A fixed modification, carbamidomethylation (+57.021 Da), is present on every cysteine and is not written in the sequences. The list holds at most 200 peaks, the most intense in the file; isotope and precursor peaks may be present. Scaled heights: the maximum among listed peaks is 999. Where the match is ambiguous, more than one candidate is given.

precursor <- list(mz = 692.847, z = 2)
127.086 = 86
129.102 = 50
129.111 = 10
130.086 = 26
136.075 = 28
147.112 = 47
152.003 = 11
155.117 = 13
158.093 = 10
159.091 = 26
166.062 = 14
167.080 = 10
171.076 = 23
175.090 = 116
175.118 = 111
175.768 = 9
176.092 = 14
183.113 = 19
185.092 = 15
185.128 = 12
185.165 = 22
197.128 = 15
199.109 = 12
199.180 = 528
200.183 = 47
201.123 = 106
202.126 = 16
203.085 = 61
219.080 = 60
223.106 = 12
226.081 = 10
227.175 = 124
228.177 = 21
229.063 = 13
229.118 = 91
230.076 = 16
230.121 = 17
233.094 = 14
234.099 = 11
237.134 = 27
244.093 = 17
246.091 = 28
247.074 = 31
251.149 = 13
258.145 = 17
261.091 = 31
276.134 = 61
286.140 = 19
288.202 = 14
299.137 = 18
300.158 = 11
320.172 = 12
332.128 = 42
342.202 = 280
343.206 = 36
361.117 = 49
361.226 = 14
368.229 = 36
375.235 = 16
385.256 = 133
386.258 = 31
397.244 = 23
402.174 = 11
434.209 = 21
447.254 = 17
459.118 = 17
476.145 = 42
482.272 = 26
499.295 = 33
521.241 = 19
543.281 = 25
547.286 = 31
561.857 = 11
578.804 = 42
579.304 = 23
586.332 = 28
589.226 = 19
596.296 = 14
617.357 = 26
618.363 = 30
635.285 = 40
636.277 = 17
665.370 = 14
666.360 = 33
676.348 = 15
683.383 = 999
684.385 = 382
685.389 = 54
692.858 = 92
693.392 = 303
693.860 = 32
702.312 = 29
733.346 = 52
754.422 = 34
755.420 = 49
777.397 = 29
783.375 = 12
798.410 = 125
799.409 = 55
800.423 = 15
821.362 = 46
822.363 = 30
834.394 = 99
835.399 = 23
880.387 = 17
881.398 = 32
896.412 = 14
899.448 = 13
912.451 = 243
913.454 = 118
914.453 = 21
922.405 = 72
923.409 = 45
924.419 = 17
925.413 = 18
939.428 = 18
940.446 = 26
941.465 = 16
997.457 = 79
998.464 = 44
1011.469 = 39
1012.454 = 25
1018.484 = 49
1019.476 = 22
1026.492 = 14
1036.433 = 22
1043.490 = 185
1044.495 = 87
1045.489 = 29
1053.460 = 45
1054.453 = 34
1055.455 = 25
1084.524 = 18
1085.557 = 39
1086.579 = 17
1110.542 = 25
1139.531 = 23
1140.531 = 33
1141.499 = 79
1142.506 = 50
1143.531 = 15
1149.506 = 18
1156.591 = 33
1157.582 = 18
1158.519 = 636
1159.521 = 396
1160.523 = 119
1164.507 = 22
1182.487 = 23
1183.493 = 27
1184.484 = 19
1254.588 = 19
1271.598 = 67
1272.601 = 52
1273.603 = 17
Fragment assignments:
175.118	y1
288.202	y2
385.256	y3
499.295	y4
586.332	y5
683.383	y6
798.410	y7
912.451	y8
1043.490	y9
1158.519	y10
1271.598	y11
227.175	b2
342.202	b3
702.312	b6
158.093	y1-NH3
368.229	y3-NH3
482.272	y4-NH3
665.370	y6-H2O
666.360	y6-NH3
1141.499	y10-NH3
1254.588	y11-NH3
199.180	a2
167.080	internal PS-H2O
185.092	internal PS
201.123	internal ID-CO
219.080	internal DM-CO
229.118	internal ID
230.076	internal ND
246.091	internal MN
247.074	internal DM
299.137	internal PSN
361.117	internal DMN
476.145	internal DMND
200.183	a2 M+1
202.126	internal ID-CO M+1
228.177	b2 M+1
230.121	internal ID M+1
343.206	b3 M+1
386.258	y3 M+1
684.385	y6 M+1
685.389	y6 M+2
799.409	y7 M+1
913.454	y8 M+1
914.453	y8 M+2
1044.495	y9 M+1
1142.506	y10-NH3 M+1
1159.521	y10 M+1
1160.523	y10 M+2
1272.601	y11 M+1
1273.603	y11 M+2
Possible sequences:
1. IIDMNDPSNPIR: 0.99
Molecular formula: C58H97N17O20S
Calculated monoisotopic mass: 1383.6816 Da
Share of listed intensity explained: 64%
Backbone bonds with an ion: 11 of 11
From protein: Clathrin heavy chain 1 (CLTC, Q00610)
Location: 52-63
Protein's organism: Homo sapiens
Neutral mass: 1383.679 Da
Cleavage: one end was not made by the enzyme

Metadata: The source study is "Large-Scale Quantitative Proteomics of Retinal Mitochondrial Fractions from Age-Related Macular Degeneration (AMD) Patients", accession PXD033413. In terms of species, the sample is from Homo sapiens. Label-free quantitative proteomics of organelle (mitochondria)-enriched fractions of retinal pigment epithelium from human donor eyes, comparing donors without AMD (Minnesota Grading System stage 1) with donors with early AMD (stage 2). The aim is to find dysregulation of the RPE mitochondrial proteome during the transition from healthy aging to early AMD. Recorded for this sample: material: retinal pigment epithelium, organelle-enriched fraction; clinical group: early AMD (Minnesota Grading System stage 2). Proteins were subjected to digestion with trypsin. Instrument: Orbitrap Fusion Lumos.